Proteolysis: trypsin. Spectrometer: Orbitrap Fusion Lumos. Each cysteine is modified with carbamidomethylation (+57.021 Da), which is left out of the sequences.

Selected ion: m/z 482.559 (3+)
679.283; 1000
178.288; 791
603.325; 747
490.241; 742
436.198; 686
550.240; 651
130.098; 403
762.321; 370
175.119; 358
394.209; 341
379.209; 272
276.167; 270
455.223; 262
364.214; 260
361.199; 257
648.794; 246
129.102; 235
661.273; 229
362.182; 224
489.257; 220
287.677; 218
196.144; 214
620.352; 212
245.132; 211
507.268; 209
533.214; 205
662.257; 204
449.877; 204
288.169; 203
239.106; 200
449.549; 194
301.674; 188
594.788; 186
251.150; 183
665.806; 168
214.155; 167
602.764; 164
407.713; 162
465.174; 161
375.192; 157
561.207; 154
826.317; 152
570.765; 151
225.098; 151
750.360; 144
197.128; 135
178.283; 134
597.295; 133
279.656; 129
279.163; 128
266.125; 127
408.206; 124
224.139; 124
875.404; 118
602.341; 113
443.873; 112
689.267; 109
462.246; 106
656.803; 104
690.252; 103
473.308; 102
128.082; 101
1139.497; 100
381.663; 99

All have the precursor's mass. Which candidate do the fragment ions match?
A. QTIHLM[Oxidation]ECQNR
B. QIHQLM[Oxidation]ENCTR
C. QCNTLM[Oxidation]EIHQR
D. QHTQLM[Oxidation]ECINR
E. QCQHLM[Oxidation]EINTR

B

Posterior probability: 0.99
Peak labels:
- 175.119: y(1)+
- 214.155: a(2)+
- 224.139: b(2)-H2O+
- 245.132: b(4)-H2O++
- 251.150: internal IH
- 266.125: internal HQ
- 276.167: y(2)+
- 301.674: b(5)-H2O++
- 361.199: b(3)-H2O+
- 362.182: b(3)-NH3+
- 375.192: b(6)-H2O++
- 379.209: b(3)+
- 436.198: y(3)+
- 489.257: b(4)-H2O+
- 490.241: b(4)-NH3+
- 507.268: b(4)+
- 533.214: y(4)-NH3+
- 550.240: y(4)+
- 570.765: y(9)-CH4SO++
- 602.341: b(5)-H2O+
- 602.764: y(9)++
- 603.325: b(5)-NH3+
- 620.352: b(5)+
- 661.273: y(5)-H2O+
- 662.257: y(5)-NH3+
- 679.283: y(5)+
- 750.360: b(6)-NH3+
- 762.321: y(6)-CH4SO+
- 826.317: y(6)+
- 875.404: y(7)-CH4SO+